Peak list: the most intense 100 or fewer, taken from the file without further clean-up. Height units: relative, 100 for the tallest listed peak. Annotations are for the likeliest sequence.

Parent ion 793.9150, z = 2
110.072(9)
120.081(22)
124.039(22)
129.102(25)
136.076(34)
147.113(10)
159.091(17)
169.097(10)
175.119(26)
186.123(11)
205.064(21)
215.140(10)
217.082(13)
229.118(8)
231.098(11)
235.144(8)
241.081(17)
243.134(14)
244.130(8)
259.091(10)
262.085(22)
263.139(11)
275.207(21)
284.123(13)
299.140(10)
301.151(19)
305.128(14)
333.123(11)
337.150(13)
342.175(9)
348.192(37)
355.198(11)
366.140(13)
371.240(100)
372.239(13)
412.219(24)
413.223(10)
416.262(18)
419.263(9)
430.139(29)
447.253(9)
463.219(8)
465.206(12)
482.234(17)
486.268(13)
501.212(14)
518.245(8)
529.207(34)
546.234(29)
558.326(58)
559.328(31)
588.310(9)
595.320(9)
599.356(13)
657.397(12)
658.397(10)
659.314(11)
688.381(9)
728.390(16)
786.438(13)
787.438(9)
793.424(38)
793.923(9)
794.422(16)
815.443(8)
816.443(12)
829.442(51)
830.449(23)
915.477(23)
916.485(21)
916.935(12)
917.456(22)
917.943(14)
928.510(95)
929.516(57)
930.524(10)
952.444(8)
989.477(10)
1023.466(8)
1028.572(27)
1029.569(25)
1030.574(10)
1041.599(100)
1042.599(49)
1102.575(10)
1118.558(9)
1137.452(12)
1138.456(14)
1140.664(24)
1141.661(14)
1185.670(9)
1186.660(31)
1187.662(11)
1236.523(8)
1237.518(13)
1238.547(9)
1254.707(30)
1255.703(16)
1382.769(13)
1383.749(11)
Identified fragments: 175.119 (y_1 +R), 371.240 (y_3 +PV), 486.268 (y_4 +D), 599.356 (y_5 +I), 728.390 (y_6 +E), 829.442 (y_7 +T), 928.510 (y_8 +V), 1041.599 (y_9 +I), 1140.664 (y_10 +V), 1254.707 (y_11 +N), 1382.769 (y_13 +GA), 205.064 (b_2 +GM[Oxidation]), 262.085 (b_3 +G), 333.123 (b_4 +A), 546.234 (b_6 +NV), 659.314 (b_7 +I), 430.139 (b_5-NH3), 482.234 (b_6-CH4SO), 529.207 (b_6-NH3), 595.320 (b_7-CH4SO), 305.128 (a_4), 342.175 (GANV internal), 830.449 (y_7 M+1), 929.516 (y_8 M+1), 930.524 (y_8 M+2), 1042.599 (y_9 M+1), 1141.661 (y_10 M+1), 1255.703 (y_11 M+1)
Candidate peptides:
1) GM[Oxidation]GANVIVTEIDPVR, probability 99%
Formula: C67H115N19O23S; Calculated monoisotopic mass: 1585.8134 Da; Mass error: +1.3 ppm; Intensity explained: 44%

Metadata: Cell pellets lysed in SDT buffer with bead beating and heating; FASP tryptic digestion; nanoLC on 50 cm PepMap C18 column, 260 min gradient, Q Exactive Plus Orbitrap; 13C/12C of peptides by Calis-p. Conditions of this sample: organism: cyanobacterial consortium (Candidatus Phormidium alkaliphilum with heterotrophic bacteria); material: cell pellet; treatment: 13C-bicarbonate (2% 13C); setting: stirred photobioreactor, 16:8 h light:dark. Proteins were subjected to digestion with trypsin. Fragmentation mode: HCD.